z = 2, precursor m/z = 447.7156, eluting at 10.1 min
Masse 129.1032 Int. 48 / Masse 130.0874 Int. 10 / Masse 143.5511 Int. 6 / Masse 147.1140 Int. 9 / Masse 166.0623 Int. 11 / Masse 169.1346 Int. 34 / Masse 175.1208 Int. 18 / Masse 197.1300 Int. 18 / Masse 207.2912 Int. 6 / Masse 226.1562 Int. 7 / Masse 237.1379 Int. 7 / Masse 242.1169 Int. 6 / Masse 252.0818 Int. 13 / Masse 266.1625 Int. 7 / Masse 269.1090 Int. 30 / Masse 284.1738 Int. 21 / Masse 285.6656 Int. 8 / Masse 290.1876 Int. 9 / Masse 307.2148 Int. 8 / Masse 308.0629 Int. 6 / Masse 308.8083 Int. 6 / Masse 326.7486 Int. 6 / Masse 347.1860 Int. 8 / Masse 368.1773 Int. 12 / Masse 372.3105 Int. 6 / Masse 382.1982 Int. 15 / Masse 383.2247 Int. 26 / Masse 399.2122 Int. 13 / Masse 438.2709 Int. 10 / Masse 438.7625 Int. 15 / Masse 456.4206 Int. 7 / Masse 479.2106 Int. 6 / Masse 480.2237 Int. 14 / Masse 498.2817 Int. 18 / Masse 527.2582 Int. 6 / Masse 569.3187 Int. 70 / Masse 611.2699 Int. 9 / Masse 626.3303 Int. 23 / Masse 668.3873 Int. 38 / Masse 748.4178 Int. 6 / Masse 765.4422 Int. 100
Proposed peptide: MHVQDHK
Probability correct: 98%
Formula: C37H59N13O11S
Calculated mass: 893.4178 Da
Share of listed intensity explained: 30%
Cleavages seen: 5 of 6
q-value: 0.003
Taxon: Trichoplusia ni
Order taken from the database: Q4-D5
Peaks accounted for: {"147.1140": "y1", "284.1738": "y2", "527.2582": "y4", "626.3303": "y5", "382.1982": "y6++", "269.1090": "b2", "368.1773": "b3", "611.2699": "b5", "129.1032": "y1-H2O", "130.0874": "y1-NH3", "266.1625": "y2-H2O", "479.2106": "b4-NH3", "480.2237": "int(HVQD)"}

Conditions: The sample analysed here came from Trichoplusia ni. Peptides were produced with trypsin as the protease. Acquisition details: instrument Orbitrap Exploris 480, fragmentation HCD.